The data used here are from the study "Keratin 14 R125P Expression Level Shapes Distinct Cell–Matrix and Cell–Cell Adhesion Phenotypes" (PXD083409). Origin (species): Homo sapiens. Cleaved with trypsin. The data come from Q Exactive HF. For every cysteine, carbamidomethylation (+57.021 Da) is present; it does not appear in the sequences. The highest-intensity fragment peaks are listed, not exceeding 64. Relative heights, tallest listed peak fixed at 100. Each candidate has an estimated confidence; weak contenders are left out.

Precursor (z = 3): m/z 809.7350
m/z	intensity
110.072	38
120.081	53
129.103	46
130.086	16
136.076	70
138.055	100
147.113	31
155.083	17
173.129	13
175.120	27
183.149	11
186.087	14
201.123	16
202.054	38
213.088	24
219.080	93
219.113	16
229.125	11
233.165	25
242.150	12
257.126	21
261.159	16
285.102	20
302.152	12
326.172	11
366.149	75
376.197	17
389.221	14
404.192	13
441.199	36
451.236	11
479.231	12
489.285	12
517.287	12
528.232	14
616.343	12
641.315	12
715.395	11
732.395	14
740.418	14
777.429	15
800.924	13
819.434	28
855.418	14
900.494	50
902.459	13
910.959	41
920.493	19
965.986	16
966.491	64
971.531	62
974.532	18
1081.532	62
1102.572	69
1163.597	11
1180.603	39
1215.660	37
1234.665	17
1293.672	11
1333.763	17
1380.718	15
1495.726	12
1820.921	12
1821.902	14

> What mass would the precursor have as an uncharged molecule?
Evaluating 3 × (m/z − 1.00728) gives 2426.183 Da.

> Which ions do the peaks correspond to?
120.081 is F immonium, 129.103 is y(1)-H2O, 130.086 is y(1)-NH3, 147.113 is y(1), 155.083 is b(2)-CH4SO, 219.080 is b(2), 302.152 is b(3)-CH4SO, 326.172 is int PDL, 366.149 is b(3), 389.221 is int FLQ, 441.199 is int PDLD, 451.236 is a(4), 479.231 is b(4), 528.232 is int PDLDS, 641.315 is int PDLDSL, 732.395 is y(6), 819.434 is y(7), 902.459 is y(16)-NH3²⁺, 910.959 is y(16)²⁺, 965.986 is y(17)-H2O²⁺, 966.491 is y(8), 1081.532 is y(9), 1180.603 is y(10), 1293.672 is y(11), 1380.718 is y(12), 1495.726 is y(13), 1820.921 is y(16)

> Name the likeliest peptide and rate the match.
AM[+15.9949]FLQPDLDSLVDFSTNNQKK
Confidence: almost certain

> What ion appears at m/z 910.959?
What appears at m/z 910.959 is y(16)²⁺, namely the last 16 residues (PDLDSLVDFSTNNQKK), charge 2+.

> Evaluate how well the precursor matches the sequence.
Against the calculated m/z of 809.7335, the error is +1.8 ppm.

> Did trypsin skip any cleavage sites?
missed=1; after K20.